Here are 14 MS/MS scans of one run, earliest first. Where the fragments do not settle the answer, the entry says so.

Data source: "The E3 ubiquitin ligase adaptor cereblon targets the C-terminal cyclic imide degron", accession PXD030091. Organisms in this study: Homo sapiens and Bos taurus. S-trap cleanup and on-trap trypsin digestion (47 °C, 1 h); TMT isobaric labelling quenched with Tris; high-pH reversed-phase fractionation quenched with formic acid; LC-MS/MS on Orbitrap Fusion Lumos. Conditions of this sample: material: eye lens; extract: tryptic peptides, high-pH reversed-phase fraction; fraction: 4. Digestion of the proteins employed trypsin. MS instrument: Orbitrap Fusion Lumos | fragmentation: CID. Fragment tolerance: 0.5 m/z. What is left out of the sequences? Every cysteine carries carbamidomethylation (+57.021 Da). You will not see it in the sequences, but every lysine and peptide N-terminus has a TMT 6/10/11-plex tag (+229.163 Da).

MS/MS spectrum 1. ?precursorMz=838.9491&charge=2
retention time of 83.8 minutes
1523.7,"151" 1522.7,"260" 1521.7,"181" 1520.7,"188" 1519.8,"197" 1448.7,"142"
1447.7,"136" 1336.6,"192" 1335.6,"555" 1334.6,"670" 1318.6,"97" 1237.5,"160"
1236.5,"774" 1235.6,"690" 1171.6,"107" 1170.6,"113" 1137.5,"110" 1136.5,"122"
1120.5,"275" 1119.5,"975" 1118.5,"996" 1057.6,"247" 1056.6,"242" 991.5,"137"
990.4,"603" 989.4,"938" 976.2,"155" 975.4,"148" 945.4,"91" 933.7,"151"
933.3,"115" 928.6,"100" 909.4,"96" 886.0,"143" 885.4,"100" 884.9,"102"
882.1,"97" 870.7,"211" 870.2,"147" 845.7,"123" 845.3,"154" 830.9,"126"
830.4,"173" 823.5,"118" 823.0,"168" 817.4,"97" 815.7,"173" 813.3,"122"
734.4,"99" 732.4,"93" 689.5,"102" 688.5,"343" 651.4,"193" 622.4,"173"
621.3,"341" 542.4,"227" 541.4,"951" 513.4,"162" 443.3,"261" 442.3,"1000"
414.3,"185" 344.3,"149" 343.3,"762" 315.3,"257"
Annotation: 621.3 = y5, 732.4 = y6 +E(-18.01), 989.4 = y8 +EQ, 1136.5 = y9 +F, 1235.6 = y10 +V, 1334.6 = y11 +V, 343.3 = b1 +L, 442.3 = b2 +V, 541.4 = b3 +V, 688.5 = b4 +F, 817.4 = b5 +E, 945.4 = b6 +Q, 1056.6 = b7 +E(-18.01), 1170.6 = b8 +N, 928.6 = b6-NH3, 315.3 = a1, 414.3 = a2, 513.4 = a3, 443.3 = b2 13C, 542.4 = b3 13C, 622.4 = y5 13C, 689.5 = b4 13C, 990.4 = y8 13C, 1137.5 = y9 13C, 1335.6 = y11 13C
Suggested sequence: LVVFEQE(-18.01)NFQGR
Posterior probability: 90%
PTMs: dehydration on E7 | Theoretical neutral mass: 1675.8885 Da | Precursor mass error: -2.9 ppm | Matched intensity: 53% | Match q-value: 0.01

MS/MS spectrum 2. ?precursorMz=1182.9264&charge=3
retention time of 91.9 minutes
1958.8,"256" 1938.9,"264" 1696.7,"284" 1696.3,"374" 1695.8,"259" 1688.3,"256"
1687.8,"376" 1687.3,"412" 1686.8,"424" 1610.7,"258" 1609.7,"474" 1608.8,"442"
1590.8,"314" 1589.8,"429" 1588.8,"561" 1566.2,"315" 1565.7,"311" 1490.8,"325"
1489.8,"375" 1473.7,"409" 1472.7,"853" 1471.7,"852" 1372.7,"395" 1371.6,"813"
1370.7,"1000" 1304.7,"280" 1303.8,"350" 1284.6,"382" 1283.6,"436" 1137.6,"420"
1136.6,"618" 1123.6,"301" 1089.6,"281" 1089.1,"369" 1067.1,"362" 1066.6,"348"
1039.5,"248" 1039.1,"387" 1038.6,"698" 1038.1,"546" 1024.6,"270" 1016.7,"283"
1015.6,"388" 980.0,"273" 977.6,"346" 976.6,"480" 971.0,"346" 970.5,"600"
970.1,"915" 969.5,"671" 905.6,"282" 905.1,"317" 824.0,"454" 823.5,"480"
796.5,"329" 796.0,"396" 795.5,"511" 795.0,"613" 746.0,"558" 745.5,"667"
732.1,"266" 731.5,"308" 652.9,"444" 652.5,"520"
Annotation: 1472.7 = y12, 1958.8 = y16, 980.0 = y16++, 1015.6 = b5, 1303.8 = b8 +CGA, 652.5 = b8++, 1489.8 = b9 +W, 745.5 = b9++, 1588.8 = b10 +V, 795.0 = b10++, 823.5 = b11++ +G, 905.1 = b12++ +Y, 969.5 = b13++ +E, 1038.1 = b14++ +H, 1566.2 = b23++, 1686.8 = b25++ +LE, 1016.7 = b5 13C, 1304.7 = b8 13C, 1473.7 = y12 13C, 1490.8 = b9 13C, 1589.8 = b10 13C
Suggested sequence: SLKVECGAWVGYEHTSFCGQQ(+0.98)FVLER
Posterior probability: 25%
Not ruled out: SLKVECGAWVGYEHTSFCGQ(+0.98)QFVLER (20%); SLKVECGAWVGYEHTSFCGQQFVLER isolated at M+1 (5%)

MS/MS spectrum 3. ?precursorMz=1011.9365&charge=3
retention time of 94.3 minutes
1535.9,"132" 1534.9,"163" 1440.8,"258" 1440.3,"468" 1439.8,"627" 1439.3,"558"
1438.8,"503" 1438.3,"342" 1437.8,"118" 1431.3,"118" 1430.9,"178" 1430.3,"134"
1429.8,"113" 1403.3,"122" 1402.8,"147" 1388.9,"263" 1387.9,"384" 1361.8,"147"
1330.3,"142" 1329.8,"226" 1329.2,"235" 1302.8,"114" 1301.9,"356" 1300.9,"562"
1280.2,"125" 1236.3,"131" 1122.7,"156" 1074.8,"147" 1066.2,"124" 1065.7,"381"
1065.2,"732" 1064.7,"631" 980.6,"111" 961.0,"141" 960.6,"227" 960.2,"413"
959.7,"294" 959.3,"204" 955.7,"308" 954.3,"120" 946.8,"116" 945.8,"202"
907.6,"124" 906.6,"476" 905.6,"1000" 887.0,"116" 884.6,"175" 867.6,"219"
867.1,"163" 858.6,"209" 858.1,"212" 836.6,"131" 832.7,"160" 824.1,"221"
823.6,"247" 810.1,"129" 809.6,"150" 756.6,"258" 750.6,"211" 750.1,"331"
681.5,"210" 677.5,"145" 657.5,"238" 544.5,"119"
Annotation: 832.7 = y3 +KVK, 945.8 = y4 +L, 1074.8 = y5 +E, 1300.9 = y7 +PE, 1387.9 = y8 +S, 1534.9 = y9 +F, 836.6 = y10++ +H, 1064.7 = y12++ +VK, 677.5 = b4, 905.6 = b6 +LD, 1361.8 = b8 +VK, 681.5 = b8++, 750.1 = b9++ +H, 823.6 = b10++ +F, 867.1 = b11++ +S, 858.1 = b11-H2O++, 1329.2 = b17++ or y17++, 906.6 = b6 13C, 946.8 = y4 13C, 1301.9 = y7 13C, 1388.9 = y8 13C, 1535.9 = y9 13C
Suggested sequence: FSVNLDVKHFSPEELKVK isolated at M+1
Posterior probability: 80%
Not ruled out: FSVN(+0.98)LDVKHFSPEELKVK (20%)
Either deamidation, or the instrument picked a heavier isotope.

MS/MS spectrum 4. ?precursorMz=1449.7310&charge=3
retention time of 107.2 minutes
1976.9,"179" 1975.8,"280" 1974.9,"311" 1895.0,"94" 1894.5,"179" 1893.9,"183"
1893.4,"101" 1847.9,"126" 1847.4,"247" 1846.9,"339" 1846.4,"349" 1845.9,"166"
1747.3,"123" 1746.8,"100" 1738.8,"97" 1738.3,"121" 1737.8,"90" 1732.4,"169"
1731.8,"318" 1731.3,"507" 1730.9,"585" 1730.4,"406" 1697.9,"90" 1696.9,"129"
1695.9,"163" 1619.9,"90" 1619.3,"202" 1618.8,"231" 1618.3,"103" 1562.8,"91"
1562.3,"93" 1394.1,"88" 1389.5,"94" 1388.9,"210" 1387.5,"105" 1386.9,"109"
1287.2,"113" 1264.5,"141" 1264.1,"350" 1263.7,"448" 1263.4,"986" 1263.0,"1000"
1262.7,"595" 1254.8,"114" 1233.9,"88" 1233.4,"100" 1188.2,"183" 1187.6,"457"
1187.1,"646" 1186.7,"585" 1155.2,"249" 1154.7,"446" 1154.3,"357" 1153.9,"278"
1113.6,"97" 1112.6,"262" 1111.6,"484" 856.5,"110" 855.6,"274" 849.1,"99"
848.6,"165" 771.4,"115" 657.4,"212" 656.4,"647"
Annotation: 656.4 = y6, 771.4 = y7 +D, 1111.6 = y11, 1186.7 = y21++, 1746.8 = y32++, 855.6 = b6, 1254.8 = b10, 1974.9 = b17, 1263.0 = b22++, 1562.3 = b26++, 1618.8 = b27++ +I, 1846.4 = b32++, 657.4 = y6 13C, 856.5 = b6 13C, 1112.6 = y11 13C, 1975.8 = b17 13C
Suggested sequence: LPSNVDQSALSCSLSADGMLTFSGPKIPSGVDAGHSER isolated at M+1
Posterior probability: 55%

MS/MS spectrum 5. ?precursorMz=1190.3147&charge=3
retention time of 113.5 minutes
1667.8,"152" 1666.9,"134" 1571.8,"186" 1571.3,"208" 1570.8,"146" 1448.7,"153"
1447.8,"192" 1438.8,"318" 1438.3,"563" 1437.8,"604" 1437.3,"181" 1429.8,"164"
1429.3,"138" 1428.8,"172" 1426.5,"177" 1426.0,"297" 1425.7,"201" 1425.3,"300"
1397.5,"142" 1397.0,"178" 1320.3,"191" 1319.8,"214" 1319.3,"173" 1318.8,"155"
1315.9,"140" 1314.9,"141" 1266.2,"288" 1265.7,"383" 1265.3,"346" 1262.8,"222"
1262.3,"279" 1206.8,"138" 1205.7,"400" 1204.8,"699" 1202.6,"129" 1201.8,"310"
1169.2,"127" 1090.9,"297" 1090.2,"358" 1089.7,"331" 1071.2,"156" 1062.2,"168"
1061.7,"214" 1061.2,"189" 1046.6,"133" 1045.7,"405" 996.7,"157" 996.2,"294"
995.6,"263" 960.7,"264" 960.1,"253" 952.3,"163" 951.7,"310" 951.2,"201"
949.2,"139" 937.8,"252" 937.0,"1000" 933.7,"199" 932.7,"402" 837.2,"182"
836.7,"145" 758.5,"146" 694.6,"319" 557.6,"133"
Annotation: no ion series assigned
Suggested sequence: no reliable match

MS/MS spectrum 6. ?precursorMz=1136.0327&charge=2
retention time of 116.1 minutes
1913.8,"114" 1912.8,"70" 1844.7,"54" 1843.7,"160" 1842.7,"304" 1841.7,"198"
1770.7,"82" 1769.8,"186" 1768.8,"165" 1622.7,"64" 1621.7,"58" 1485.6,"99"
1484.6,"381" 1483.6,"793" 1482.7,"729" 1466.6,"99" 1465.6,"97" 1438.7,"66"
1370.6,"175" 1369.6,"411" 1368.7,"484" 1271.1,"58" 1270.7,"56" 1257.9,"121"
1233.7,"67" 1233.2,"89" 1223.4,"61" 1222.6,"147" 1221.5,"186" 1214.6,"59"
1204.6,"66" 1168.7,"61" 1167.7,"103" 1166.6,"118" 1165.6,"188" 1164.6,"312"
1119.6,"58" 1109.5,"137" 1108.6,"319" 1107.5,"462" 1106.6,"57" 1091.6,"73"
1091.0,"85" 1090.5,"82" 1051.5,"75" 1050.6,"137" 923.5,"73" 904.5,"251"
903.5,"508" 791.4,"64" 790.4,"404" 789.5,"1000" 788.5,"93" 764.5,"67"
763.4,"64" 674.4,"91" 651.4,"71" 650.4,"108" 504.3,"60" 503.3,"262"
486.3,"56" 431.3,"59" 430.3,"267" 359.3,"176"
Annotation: 503.3 = y4, 650.4 = y5 +F, 763.4 = y6 +L, 923.5 = y7 +C, 1107.5 = y9 +PS, 1221.5 = y10 +N, 1368.7 = y11 +F, 1482.7 = y12 +N, 1841.7 = y15 +PFN(+0.98), 1912.8 = y16 +A, 359.3 = b1 +E, 430.3 = b2 +A, 674.4 = b4 +PF, 789.5 = b5 +N(+0.98), 903.5 = b6 +N, 1050.6 = b7 +F, 1164.6 = b8 +N, 1621.7 = b12, 1768.8 = b13 +F, 486.3 = y4-NH3, 1090.5 = y9-NH3, 1204.6 = y10-NH3, 1465.6 = y12-NH3, 1233.7 = a9, 431.3 = b2 13C, 504.3 = y4 13C, 790.4 = b5 13C, 904.5 = b6 13C, 1051.5 = b7 13C, 1108.6 = y9 13C, 1165.6 = b8 13C, 1222.6 = y10 13C, 1369.6 = y11 13C, 1466.6 = y12-NH3 13C, 1483.6 = y12 13C, 1622.7 = b12 13C, 1769.8 = b13 13C
Suggested sequence: EAPFN(+0.98)NFNPSCLFPACR
Posterior probability: 50%
Not ruled out: EAPFNN(+0.98)FNPSCLFPACR (45%)
The fragments leave the site open.

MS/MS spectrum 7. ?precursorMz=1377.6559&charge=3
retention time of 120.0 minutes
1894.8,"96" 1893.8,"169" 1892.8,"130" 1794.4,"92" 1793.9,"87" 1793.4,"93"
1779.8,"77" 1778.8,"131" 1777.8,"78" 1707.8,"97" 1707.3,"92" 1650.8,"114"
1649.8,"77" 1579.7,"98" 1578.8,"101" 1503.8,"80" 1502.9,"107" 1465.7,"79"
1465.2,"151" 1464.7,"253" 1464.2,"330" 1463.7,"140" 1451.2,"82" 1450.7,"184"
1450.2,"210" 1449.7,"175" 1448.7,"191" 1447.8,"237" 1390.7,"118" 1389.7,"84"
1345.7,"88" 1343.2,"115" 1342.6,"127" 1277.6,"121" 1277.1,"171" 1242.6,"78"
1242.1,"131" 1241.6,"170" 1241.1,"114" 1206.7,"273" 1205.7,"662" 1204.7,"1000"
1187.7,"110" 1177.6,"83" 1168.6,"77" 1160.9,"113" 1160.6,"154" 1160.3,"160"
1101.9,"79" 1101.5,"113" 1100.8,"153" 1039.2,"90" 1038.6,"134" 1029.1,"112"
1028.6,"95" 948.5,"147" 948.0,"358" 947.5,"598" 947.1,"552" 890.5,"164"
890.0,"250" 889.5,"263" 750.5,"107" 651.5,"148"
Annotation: 651.5 = y4, 750.5 = y5 +V, 1204.7 = y9, 1390.7 = y10 +W, 1447.8 = y11 +G, 1578.8 = y12 +M, 1649.8 = y13 +A, 1778.8 = y14 +Q(+0.98), 1038.6 = y17++ +PSL, 1389.7 = b9, 1502.9 = b10 +I, 1777.8 = b12 +CD, 889.5 = b12++, 1892.8 = b13 +D, 1028.6 = b14++ +Y, 1241.6 = b18++, 1277.1 = b19++ +A, 1342.6 = b20++ +M, 1464.2 = b22++ +GW, 1187.7 = y9-NH3, 1205.7 = y9 13C, 1448.7 = y11 13C, 1579.7 = y12 13C, 1779.8 = y14 13C, 1893.8 = b13 13C
Suggested sequence: ENFIGRQWEICDDYPSLQ(+0.98)AMGWPNNEVGSMK
Posterior probability: 75%
Not ruled out: ENFIGRQ(+0.98)WEICDDYPSLQAMGWPNNEVGSMK (5%)
The fragments leave the site open.

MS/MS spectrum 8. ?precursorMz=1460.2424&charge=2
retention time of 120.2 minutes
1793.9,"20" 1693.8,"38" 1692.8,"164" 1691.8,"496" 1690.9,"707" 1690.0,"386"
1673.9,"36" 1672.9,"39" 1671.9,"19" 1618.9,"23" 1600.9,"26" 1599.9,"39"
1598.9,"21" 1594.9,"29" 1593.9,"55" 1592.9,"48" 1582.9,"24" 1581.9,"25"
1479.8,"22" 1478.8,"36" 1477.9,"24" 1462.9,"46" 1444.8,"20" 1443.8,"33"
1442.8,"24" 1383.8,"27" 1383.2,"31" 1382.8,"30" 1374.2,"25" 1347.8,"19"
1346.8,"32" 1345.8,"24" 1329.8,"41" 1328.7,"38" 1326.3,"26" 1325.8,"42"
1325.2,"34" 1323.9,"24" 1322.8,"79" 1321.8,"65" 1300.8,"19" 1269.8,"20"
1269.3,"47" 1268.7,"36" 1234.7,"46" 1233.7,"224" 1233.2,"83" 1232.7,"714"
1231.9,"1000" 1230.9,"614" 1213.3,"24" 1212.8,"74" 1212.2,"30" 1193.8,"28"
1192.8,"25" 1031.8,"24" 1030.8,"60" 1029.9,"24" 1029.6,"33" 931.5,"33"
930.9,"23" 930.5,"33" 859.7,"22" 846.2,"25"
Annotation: no ion series assigned
Suggested sequence: no confident match

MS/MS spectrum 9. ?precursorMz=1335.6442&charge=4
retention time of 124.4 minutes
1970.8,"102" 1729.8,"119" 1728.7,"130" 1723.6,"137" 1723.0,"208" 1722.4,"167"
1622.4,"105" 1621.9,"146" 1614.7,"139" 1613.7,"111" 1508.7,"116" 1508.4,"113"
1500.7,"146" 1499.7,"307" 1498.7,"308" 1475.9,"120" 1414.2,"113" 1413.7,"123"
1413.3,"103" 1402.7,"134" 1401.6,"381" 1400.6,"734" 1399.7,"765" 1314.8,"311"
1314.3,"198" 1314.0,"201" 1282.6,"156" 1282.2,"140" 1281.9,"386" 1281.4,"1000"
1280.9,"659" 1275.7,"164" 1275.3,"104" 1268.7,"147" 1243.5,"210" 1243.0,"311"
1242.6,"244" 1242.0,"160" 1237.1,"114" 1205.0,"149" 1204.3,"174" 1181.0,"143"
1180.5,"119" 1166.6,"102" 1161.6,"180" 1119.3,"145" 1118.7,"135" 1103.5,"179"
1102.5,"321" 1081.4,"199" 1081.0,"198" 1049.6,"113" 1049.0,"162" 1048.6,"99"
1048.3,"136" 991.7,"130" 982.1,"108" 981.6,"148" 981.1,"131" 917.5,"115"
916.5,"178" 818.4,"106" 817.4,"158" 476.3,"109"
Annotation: 817.4 = y6, 916.5 = y7 +V, 1102.5 = y8 +W, 1399.7 = y11 +PSL, 1498.7 = y12 +V, 1613.7 = y13 +D, 1728.7 = y14 +D, 476.3 = b2 +MD, 981.1 = b12++, 1081.0 = b22+++, 1161.6 = b24+++ +IQ, 1243.0 = b26+++ +ED, 1281.4 = b27+++ +D, 1970.8 = b28++ +V, 1314.3 = b28+++, 1413.3 = b31+++ +PSL, 1508.4 = b33+++ +WV, 1722.4 = b38+++, 818.4 = y6 13C, 917.5 = y7 13C, 1103.5 = y8 13C, 1400.6 = y11 13C, 1499.7 = y12 13C, 1614.7 = y13 13C, 1729.8 = y14 13C
Suggested sequence: MDAQEHKLCLFEGANFKGN(+0.98)TMEIQEDDVPSLWVYGFCDR isolated at M+1
Posterior probability: 25%
Not ruled out: MDAQEHKLCLFEGAN(+0.98)FKGNTMEIQEDDVPSLWVYGFCDR isolated at M+1 (25%); MDAQEHKLCLFEGANFKGNTMEIQEDDVPSLWVYGFCDR isolated at M+2 (25%); MDAQEHKLCLFEGANFKGNTMEIQ(+0.98)EDDVPSLWVYGFCDR isolated at M+1 (10%)
Either deamidation, or the instrument picked a heavier isotope.

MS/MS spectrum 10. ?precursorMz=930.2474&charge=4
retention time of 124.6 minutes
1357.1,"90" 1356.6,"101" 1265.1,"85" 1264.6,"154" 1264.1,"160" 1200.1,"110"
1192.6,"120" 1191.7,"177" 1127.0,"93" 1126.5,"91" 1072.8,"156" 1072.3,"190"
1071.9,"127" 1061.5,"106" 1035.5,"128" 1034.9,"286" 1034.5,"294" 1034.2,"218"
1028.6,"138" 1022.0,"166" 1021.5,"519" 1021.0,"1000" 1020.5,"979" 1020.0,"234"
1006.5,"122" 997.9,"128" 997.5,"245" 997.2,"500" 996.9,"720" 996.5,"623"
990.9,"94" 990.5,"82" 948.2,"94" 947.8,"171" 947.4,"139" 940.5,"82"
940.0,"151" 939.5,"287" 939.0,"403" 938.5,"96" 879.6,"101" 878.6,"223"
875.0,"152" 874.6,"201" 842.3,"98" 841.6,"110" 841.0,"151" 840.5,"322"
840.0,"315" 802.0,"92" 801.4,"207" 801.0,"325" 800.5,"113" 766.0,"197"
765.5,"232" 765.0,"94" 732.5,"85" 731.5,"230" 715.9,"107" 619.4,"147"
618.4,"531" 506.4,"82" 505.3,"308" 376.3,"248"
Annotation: 376.3 = y1 +K, 505.3 = y2 +E, 618.4 = y3 +L, 731.5 = y4 +I, 878.6 = y5 +F, 1006.5 = y6 +Q, 1191.7 = y8 +GQ, 840.0 = y12++, 715.9 = b9++, 765.5 = b10++ +V, 801.0 = b11++ +A, 874.6 = b12++ +F, 939.0 = b13++ +E, 1021.0 = b14++ +Y, 1126.5 = b16++ +PD, 1200.1 = b17++ +F, 1356.6 = b20++ +QGQ, 1264.1 = b18++ or y19-H2O++, 506.4 = y2 13C, 619.4 = y3 13C, 732.5 = y4 13C, 879.6 = y5 13C, 1192.6 = y8 13C
Suggested sequence: SVKVEN(+0.98)GAWVAFEYPDFQGQQFILEK
Posterior probability: 90%
PTMs: deamidation on N6 | Theoretical neutral mass: 3716.9699 Da | Precursor mass error: -2.5 ppm | Matched intensity: 38% | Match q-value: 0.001

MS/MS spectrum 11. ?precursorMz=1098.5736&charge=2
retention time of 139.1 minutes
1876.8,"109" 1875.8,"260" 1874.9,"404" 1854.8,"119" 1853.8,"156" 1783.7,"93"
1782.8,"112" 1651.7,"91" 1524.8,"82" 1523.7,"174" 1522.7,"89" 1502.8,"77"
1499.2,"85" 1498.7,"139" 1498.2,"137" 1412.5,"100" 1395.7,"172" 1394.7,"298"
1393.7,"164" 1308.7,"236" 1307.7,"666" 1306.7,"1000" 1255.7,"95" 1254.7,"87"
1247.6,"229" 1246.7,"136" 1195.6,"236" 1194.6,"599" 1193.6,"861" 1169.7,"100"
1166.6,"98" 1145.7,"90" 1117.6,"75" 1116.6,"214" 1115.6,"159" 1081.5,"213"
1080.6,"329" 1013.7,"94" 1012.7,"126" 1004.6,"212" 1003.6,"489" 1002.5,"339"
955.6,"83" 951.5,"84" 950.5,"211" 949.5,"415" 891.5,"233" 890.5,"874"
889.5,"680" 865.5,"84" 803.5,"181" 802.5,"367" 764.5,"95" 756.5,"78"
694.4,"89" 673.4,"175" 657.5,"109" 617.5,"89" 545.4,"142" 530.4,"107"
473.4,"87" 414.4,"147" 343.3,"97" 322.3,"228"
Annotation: 322.3 = y2 +FR, 694.4 = y6, 890.5 = y8 +PV, 1003.6 = y9 +L, 1116.6 = y10 +I, 1247.6 = y11 +M, 1394.7 = y12 +F, 1523.7 = y13 +E, 1651.7 = y14 +Q, 1782.8 = y15 +M, 1853.8 = y16 +A, 343.3 = b1 +L, 414.4 = b2 +A, 545.4 = b3 +M, 673.4 = b4 +Q, 802.5 = b5 +E, 949.5 = b6 +F, 1080.6 = b7 +M, 1193.6 = b8 +I, 1306.7 = b9 +L, 1502.8 = b11 +PV, 1874.9 = b15, 803.5 = b5 13C, 891.5 = y8 13C, 950.5 = b6 13C, 1004.6 = y9 13C, 1081.5 = b7 13C, 1117.6 = y10 13C, 1194.6 = b8 13C, 1307.7 = b9 13C, 1395.7 = y12 13C, 1524.8 = y13 13C, 1783.7 = y15 13C, 1854.8 = y16 13C, 1875.8 = b15 13C
Suggested sequence: LAMQEFMILPVGAEN(+0.98)FR
Posterior probability: 99%
PTMs: deamidation on N15 | Theoretical neutral mass: 2195.1322 Da | Precursor mass error: +0.2 ppm | Matched intensity: 71%

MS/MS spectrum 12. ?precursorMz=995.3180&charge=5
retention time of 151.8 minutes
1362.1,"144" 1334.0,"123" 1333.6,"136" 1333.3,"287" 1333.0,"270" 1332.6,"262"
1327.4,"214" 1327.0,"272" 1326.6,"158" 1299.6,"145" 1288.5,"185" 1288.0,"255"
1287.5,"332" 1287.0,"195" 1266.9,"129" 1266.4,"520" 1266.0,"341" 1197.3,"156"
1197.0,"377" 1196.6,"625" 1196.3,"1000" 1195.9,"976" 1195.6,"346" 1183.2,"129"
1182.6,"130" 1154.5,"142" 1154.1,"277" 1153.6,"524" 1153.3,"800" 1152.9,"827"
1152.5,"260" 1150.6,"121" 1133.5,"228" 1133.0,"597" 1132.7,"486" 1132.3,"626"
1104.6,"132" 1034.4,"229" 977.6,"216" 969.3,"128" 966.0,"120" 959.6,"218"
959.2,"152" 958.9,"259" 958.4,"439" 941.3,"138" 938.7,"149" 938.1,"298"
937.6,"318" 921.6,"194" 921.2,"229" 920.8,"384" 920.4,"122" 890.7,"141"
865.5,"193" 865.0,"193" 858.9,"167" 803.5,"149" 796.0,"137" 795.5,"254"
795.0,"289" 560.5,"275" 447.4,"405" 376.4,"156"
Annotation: 376.4 = y1 +K, 447.4 = y2 +A, 560.5 = y3 +I, 803.5 = y5 +DQ, 890.7 = y6 +S, 977.6 = y7 +S, 937.6 = y13++, 1196.3 = y27+++, 795.5 = b4, 958.4 = b5 +Y, 1152.5 = b7 +HG, 795.0 = b11++, 1287.5 = b19++, 1195.9 = b25+++, 1266.0 = b27+++ +PI, 1299.6 = b28+++ +T, 1332.6 = b29+++ +V
Suggested sequence: DYWTYHGSFTTPPCEECIVWLLLKEPITVSSDQIAK isolated at M+1
Posterior probability: 90%
PTMs: only the fixed ones | Theoretical neutral mass: 4970.5483 Da | Matched intensity: 32% | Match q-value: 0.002

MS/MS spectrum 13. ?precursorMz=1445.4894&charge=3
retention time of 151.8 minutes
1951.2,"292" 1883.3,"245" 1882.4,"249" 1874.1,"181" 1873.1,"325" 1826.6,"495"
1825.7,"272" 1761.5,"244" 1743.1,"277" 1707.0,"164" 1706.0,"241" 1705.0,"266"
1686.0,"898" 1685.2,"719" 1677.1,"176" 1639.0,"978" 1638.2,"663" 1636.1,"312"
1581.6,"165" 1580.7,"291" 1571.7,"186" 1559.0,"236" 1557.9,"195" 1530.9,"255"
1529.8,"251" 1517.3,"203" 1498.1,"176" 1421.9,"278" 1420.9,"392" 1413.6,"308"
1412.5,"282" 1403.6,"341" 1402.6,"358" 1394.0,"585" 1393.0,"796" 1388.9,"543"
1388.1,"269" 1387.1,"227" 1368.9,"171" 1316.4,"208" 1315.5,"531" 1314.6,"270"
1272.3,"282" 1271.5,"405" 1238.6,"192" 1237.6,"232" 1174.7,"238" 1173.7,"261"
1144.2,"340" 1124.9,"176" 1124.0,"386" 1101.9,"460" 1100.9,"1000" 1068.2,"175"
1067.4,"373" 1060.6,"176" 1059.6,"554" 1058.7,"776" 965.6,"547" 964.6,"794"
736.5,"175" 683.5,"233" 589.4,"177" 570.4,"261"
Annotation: 570.4 = y3 +HGK, 683.5 = y4 +I, 1058.7 = y7 +FVE, 1173.7 = y8 +D, 1100.9 = y15++, 1271.5 = y18++ +PED, 1315.5 = y19++ +S, 1388.9 = y20++ +F, 1636.1 = y22++ +KH, 1685.2 = y23++ +V, 1743.1 = y24++ +D, 1873.1 = y26++ +FL, 589.4 = b3 +FVI, 736.5 = b4 +F, 964.6 = b6 +LD, 1420.9 = b8 +VK, 1557.9 = b9 +H, 1705.0 = b10 +F, 1067.4 = b14++, 1402.6 = b18++, 1638.2 = b22++, 1761.5 = b24++ +FV, 1882.4 = b26++ +EI, 1951.2 = b27++ +H, 1124.0 = b15++ or y23+++, 965.6 = b6 13C, 1059.6 = y7 13C, 1174.7 = y8 13C, 1421.9 = b8 13C, 1559.0 = b9 13C, 1706.0 = b10 13C
Suggested sequence: FVIFLDVKHFSPEDLTVKVQ(+0.98)EDFVEIHGK isolated at M+1
Posterior probability: 55%
Not ruled out: FVIFLDVKHFSPEDLTVKVQEDFVEIHGK isolated at M+2 (35%)
Either deamidation, or the instrument picked a heavier isotope.

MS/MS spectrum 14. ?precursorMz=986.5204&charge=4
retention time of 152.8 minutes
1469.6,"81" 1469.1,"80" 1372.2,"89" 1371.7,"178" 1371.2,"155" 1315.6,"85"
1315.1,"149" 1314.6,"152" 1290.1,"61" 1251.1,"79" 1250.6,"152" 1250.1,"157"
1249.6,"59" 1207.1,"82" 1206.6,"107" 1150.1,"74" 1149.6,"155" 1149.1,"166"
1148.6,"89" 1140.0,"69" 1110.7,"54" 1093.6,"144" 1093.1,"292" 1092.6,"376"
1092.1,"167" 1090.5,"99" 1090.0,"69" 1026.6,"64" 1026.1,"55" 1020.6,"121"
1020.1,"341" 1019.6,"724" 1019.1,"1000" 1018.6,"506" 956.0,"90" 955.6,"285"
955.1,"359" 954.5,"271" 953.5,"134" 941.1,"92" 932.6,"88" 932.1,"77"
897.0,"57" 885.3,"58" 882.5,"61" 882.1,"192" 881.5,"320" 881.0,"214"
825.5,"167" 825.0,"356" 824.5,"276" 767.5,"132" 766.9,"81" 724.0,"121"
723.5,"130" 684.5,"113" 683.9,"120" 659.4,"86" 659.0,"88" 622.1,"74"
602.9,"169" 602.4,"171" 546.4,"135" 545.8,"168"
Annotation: 1148.6 = y9, 1018.6 = y18++, 1092.1 = y19++ +F, 1149.1 = y20++ +L, 1206.6 = y21++ +D, 1250.1 = y22++ +S, 1314.6 = y23++ +E, 1371.2 = y24++ +L, 767.5 = b4, 953.5 = b6 +GE, 1090.5 = b7 +H, 545.8 = b7++, 659.0 = b9++ +LL, 723.5 = b10++ +E, 766.9 = b11++ +S, 881.0 = b13++ +DL, 954.5 = b14++ +F, 824.5 = b5 or b12++
Suggested sequence: DQFFGEHLLESDLFPASTSLSPFYLRPPSFLR
Posterior probability: 90%
PTMs: only the fixed ones | Theoretical neutral mass: 3942.0195 Da | Precursor mass error: +8.4 ppm | Matched intensity: 28%